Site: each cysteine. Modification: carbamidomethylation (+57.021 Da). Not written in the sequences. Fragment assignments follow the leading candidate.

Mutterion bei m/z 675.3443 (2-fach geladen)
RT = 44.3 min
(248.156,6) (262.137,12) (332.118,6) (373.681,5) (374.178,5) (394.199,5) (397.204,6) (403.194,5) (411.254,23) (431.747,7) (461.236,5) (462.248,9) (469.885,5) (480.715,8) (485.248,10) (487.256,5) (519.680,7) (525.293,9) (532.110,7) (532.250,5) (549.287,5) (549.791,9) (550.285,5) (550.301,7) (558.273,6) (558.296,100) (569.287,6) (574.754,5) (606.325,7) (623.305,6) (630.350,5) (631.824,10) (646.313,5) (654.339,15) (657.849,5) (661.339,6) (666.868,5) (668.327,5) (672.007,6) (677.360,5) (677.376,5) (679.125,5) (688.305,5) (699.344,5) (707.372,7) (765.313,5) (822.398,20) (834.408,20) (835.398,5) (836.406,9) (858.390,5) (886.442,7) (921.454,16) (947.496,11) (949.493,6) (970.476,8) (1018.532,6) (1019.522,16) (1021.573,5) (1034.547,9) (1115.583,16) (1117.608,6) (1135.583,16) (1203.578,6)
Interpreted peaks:
* 262.137 = y(2) +DK
* 462.248 = y(4) +TV
* 834.408 = y(7) +DKE
* 947.496 = y(8) +I
* 1018.532 = y(9) +A
* 1115.583 = y(10) +P
* 558.296 = y(10)^2+
* 631.824 = y(11)^2+ +F
* 403.194 = b(4)
* 1203.578 = b(11)
* 549.287 = y(10)-H2O^2+
* 397.204 = internal PAID
* 654.339 = internal PAIDKE
Candidates:
#1 SFPAIDKETVDK - near certain, 99%
Chemical formula: C60H96N14O21
Calculated monoisotopic mass: 1348.6874 Da
Bonds covered: 8 of 11
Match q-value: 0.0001
Precursor neutral mass: 1348.674 Da
Cleavage: one end was not made by the enzyme
Residues whose order the peaks leave open: D6-E8, T9-V10

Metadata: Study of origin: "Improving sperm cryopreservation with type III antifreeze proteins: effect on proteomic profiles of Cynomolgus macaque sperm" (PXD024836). Experimental condition: organism: Macaca fascicularis; material: sperm. Protease for the digest: trypsin. The instrument in this experiment was timsTOF Pro.